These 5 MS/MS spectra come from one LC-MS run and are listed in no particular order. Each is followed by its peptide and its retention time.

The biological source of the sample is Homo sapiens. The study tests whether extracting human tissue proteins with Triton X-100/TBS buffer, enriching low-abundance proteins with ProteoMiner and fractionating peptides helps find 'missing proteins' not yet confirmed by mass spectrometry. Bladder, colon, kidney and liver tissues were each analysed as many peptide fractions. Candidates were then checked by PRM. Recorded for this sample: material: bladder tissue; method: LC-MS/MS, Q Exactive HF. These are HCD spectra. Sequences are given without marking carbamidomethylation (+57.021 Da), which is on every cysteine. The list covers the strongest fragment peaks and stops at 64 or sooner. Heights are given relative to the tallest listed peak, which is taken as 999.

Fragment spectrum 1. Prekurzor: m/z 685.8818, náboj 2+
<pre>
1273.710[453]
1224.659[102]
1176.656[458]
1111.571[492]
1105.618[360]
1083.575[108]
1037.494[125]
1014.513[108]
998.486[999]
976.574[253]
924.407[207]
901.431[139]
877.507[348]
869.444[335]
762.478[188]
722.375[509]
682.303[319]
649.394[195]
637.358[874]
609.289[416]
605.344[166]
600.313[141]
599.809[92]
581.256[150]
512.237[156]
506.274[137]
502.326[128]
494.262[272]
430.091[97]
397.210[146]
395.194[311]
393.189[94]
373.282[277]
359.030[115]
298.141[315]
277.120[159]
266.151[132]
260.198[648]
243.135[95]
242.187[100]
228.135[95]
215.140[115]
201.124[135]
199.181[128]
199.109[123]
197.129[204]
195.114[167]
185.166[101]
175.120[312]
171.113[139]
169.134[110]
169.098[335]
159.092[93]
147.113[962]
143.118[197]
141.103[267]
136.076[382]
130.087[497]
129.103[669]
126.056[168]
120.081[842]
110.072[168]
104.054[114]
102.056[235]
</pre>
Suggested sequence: PPAEVDIFELLK (almost certain, 99%)
Fragment assignments: 102.056 = E immonium, 120.081 = F immonium, 129.103 = y1-H2O, 130.087 = y1-NH3, 141.103 = int PA-CO, 147.113 = y1, 169.098 = int PA, 195.114 = b2, 215.140 = int EL-CO, 242.187 = y2-H2O, 243.135 = int EL, 260.198 = y2, 266.151 = b3, 277.120 = int FE, 298.141 = int PAE, 373.282 = y3, 395.194 = b4, 397.210 = int PAEV, 494.262 = b5, 502.326 = y4, 512.237 = int PAEVD, 609.289 = b6, 637.358 = y11 2+, 649.394 = y5, 722.375 = b7, 762.478 = y6, 869.444 = b8, 877.507 = y7, 976.574 = y8, 998.486 = b9, 1083.575 = a10, 1105.618 = y9, 1111.571 = b10, 1176.656 = y10, 1224.659 = b11, 1273.710 = y11
Eluted at 102.0 min

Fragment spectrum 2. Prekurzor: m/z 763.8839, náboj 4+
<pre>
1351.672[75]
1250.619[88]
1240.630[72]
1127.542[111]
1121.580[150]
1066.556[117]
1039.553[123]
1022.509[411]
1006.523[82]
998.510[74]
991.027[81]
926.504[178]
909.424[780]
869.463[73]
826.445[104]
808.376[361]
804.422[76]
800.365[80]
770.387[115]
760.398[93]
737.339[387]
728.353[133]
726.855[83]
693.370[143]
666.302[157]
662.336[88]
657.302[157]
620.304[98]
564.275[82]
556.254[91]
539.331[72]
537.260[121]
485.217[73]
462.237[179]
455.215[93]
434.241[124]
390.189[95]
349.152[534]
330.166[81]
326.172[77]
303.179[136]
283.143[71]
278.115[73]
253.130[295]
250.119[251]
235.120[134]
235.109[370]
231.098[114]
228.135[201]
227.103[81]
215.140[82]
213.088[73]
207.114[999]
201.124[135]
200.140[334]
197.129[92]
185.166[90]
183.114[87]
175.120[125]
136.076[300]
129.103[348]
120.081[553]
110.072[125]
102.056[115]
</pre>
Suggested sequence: SFNIVDIKPANMEELTEVITAAEFHPH (almost certain, 99%)
Fragment assignments: 102.056 = E immonium, 110.072 = H immonium, 120.081 = F immonium, 197.129 = int LT-H2O, 200.140 = int NI-CO, 207.114 = a2, 213.088 = int TE-H2O, 215.140 = int LT, 228.135 = int NI, 231.098 = int TE, 235.109 = b2, 235.120 = y2-H2O, 253.130 = y2, 283.143 = int PAN, 330.166 = int TEV, 349.152 = b3, 390.189 = y3, 434.241 = a4, 455.215 = y8 2+, 462.237 = b4, 485.217 = int AEFH, 537.260 = y4, 666.302 = y5, 737.339 = y6, 808.376 = y7, 909.424 = y8, 1022.509 = y9, 1121.580 = y10, 1250.619 = y11, 1351.672 = y12
Eluted at 103.7 min

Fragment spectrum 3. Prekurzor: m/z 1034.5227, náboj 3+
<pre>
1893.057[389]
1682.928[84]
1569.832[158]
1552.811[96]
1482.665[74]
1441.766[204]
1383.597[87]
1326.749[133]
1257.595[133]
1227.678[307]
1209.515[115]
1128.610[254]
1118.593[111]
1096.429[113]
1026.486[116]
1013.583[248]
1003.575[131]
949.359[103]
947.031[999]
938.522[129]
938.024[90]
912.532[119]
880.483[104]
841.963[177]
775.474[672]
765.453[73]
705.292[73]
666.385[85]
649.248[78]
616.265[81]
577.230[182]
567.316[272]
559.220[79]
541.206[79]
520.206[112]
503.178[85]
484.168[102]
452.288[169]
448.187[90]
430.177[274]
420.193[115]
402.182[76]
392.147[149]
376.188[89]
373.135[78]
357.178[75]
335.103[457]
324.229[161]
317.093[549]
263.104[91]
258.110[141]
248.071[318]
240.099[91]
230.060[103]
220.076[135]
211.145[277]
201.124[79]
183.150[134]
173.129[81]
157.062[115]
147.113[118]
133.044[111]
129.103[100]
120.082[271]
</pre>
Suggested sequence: CSSLEQEDFIPLLQDVVDTHPGLTFLK (almost certain, 99%)
Fragment assignments: 120.082 = F immonium, 129.103 = y1-H2O, 133.044 = a1, 147.113 = y1, 173.129 = int SL-CO, 183.150 = int IP-CO, 201.124 = int SL, 211.145 = int IP, 220.076 = a2, 230.060 = b2-H2O, 240.099 = int EQ-H2O, 248.071 = b2, 258.110 = int EQ, 263.104 = int DF, 317.093 = b3-H2O, 324.229 = int IPL, 335.103 = b3, 357.178 = int LQD, 373.135 = int QED, 376.188 = int DFI, 392.147 = int EDF, 420.193 = a4, 430.177 = b4-H2O, 448.187 = b4, 452.288 = int PLLQ, 520.206 = int QEDF, 559.220 = b5-H2O, 567.316 = int PLLQD, 577.230 = b5, 666.385 = int PLLQDV, 705.292 = b6, 775.474 = y7, 841.963 = y15 2+, 912.532 = y8, 938.024 = y17-H2O 2+, 938.522 = y17-NH3 2+, 947.031 = y17 2+, 949.359 = b8, 1003.575 = y18 2+, 1013.583 = y9, 1096.429 = b9, 1128.610 = y10, 1209.515 = b10, 1227.678 = y11, 1326.749 = y12, 1441.766 = y13, 1552.811 = y14-NH3, 1569.832 = y14, 1682.928 = y15, 1893.057 = y17
Eluted at 106.7 min

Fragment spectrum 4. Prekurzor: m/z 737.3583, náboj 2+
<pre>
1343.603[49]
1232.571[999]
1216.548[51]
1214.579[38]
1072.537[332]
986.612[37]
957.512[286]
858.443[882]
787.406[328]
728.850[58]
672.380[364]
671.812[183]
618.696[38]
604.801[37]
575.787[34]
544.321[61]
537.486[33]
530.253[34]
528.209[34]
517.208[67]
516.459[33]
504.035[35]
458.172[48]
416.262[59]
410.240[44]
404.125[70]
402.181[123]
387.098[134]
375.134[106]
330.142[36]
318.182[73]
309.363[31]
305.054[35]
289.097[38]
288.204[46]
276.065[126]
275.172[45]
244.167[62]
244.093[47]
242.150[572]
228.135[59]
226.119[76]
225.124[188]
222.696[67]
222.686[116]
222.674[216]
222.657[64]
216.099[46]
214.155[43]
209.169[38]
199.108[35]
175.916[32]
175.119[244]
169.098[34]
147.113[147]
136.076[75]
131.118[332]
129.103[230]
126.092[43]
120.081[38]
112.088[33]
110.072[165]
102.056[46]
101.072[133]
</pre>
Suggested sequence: IQCDVADQQQLR (almost certain, 99%)
Fragment assignments: 101.072 = Q immonium, 112.088 = R-NH3 immonium, 175.119 = y1, 214.155 = a2, 216.099 = int DQ-CO, 225.124 = b2-NH3, 242.150 = b2, 244.093 = int DQ, 276.065 = int CD, 288.204 = y2, 289.097 = int QC, 375.134 = int CDV, 402.181 = b3, 404.125 = int QCD, 416.262 = y3, 517.208 = b4, 544.321 = y4, 671.812 = y11-H2O 2+, 672.380 = y5, 728.850 = prec-NH3 2+, 787.406 = y6, 858.443 = y7, 957.512 = y8, 1072.537 = y9, 1232.571 = y10, 1343.603 = y11-NH3
Eluted at 33.6 min

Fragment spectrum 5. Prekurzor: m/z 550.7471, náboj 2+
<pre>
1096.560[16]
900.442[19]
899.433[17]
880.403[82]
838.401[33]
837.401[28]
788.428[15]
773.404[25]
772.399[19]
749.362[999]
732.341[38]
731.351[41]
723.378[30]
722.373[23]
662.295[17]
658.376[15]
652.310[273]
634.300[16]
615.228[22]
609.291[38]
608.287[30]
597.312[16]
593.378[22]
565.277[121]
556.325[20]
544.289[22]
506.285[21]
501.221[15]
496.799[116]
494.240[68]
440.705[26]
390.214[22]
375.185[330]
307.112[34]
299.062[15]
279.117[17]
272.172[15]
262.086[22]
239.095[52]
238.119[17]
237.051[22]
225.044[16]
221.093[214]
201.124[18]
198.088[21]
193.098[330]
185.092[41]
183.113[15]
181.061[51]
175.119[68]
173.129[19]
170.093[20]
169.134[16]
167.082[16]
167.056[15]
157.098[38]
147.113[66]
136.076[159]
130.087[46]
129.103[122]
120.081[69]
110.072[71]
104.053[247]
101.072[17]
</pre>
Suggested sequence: GYMPSASMTR (almost certain, 99%)
Fragment assignments: 104.053 = M immonium, 136.076 = Y immonium, 157.098 = int PS-CO, 167.082 = int PS-H2O, 175.119 = y1, 185.092 = int PS, 193.098 = a2, 221.093 = b2, 375.185 = y7 2+, 440.705 = y8 2+, 494.240 = y4, 565.277 = y5, 634.300 = y6-H2O, 652.310 = y6, 731.351 = y7-H2O, 732.341 = y7-NH3, 749.362 = y7, 880.403 = y8
Eluted at 40.0 min